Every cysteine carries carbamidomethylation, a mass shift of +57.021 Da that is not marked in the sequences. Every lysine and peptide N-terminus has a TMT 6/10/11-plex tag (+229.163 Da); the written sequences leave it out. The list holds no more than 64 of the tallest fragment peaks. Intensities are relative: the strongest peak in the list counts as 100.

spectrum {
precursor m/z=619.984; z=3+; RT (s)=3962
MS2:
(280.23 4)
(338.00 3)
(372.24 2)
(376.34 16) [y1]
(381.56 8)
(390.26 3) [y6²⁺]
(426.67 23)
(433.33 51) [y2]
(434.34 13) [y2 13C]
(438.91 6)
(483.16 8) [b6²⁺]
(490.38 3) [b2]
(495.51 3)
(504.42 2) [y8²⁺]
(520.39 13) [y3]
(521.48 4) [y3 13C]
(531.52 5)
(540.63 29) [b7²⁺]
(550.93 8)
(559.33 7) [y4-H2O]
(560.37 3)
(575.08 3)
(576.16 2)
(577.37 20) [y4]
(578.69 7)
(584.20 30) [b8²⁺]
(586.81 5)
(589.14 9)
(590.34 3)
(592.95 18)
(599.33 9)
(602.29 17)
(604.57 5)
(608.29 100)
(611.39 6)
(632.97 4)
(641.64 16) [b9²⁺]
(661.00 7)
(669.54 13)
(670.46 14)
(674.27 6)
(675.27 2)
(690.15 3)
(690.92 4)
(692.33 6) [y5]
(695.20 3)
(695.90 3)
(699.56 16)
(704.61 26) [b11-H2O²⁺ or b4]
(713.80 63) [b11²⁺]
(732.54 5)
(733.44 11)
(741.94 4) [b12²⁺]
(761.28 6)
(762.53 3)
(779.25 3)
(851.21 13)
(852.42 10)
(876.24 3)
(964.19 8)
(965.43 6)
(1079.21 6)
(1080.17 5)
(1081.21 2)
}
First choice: IM(+15.99)VDM(+15.99)LDSDGSGK, firm
Elemental formula: C71[13C]8H134N16[15N]2O28S2
Calculated monoisotopic mass: 1856.9265 Da
Matched intensity: 44%
Source protein: Calpain-2 catalytic subunit (CAPN2, P17655)
Location: 579-591
Residues the ladder does not order: I1-M2, V3-M5

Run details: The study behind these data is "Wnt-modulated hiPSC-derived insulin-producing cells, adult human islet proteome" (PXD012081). Species sampled: Homo sapiens. Sample conditions: run type: fraction series; material: hiPSC-derived pancreatic endocrine cells and adult pancreatic islets (mixed in TMT pool); extract: basic pH reversed-phase peptide fraction. The peptides come from proteins digested with trypsin. Instrument: Orbitrap Fusion, CID. The fragment scans are low resolution (about ±0.5 m/z).